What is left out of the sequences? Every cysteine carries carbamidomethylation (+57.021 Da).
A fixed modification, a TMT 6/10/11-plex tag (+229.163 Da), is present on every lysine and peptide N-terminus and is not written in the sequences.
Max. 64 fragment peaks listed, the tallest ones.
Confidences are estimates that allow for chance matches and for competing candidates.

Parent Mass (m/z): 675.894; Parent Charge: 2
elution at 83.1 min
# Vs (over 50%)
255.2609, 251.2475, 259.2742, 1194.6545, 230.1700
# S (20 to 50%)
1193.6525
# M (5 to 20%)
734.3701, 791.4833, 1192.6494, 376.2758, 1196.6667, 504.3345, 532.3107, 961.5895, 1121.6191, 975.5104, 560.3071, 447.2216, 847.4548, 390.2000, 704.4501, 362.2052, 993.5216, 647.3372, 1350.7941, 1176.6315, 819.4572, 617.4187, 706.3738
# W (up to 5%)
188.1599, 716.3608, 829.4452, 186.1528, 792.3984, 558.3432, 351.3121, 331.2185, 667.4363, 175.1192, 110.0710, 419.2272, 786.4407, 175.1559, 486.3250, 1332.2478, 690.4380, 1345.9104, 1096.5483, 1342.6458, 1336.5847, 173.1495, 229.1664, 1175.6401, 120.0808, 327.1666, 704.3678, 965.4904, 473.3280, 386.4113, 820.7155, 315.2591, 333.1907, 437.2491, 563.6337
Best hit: CGISSIQK (almost certain, 99%)
PTMs: only the fixed ones | Explained intensity: 35% | Bonds covered: 7 of 7 | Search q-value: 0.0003 | Organism: Mytilus galloprovincialis | Neutral mass: 1349.773 Da
Fragment annotation: cleaved tag (230.1700); a_1+ (362.2052); y_1+ (376.2758); b_1+ (390.2000); a_2+ (419.2272); b_2+ (447.2216); y_2-H2O+ (486.3250); y_2+ (504.3345); a_3+ (532.3107); b_3+ (560.3071); y_3+ (617.4187); b_4+ (647.3372); y_4+ (704.4501); a_5+ (706.3738); b_5-H2O+ (716.3608); b_5+ (734.3701); y_5+ (791.4833); a_6+ (819.4572); b_6-H2O+ (829.4452); b_6+ (847.4548); y_7+ (961.5895); b_7+ (975.5104)

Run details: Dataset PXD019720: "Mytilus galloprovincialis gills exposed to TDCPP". Source species: Mytilus galloprovincialis. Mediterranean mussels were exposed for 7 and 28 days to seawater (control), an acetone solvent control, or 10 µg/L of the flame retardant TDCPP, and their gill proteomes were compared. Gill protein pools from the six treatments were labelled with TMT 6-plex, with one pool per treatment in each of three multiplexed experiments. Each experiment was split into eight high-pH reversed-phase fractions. The sample: run type: fraction series; material: gills; mixed conditions: control, solvent control (acetone) and TDCPP 10 µg/L at 7 and 28 days; extract: high pH reversed-phase peptide fraction; fraction: fraction 6. The peptides result from digestion with trypsin. Note that the instrument was LTQ Orbitrap Elite.